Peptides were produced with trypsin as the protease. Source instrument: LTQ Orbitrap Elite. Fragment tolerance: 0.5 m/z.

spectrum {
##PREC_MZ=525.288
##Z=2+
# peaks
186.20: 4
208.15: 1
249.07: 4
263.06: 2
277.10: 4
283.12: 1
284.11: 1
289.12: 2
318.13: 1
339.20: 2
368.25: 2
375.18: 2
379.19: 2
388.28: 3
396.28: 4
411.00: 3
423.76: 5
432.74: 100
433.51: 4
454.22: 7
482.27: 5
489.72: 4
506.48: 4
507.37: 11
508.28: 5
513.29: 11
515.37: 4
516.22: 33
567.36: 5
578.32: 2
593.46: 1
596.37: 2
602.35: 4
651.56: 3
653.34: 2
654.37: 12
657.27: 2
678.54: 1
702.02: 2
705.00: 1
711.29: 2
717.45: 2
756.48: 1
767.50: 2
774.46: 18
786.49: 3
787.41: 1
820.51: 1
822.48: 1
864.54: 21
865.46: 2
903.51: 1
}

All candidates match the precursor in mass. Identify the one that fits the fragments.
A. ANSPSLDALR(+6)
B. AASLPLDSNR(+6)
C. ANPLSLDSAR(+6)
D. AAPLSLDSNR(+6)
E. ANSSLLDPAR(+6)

The peptide is ANPLSLDSAR(+6) (C). Matches among the b and y ions: 6 for A, 4 for B, 14 for C, 2 for D and 5 for E.

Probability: 99%
Ions assigned: 339.20 y(3) | 454.22 y(4) | 567.36 y(5) | 654.37 y(6) | 864.54 y(8) | 432.74 y(8)++ | 489.72 y(9)++ | 186.20 b(2) | 396.28 b(4) | 423.76 y(8)-H2O++ | 368.25 a(4) | 516.22 precursor-H2O++ | 865.46 y(8) isotope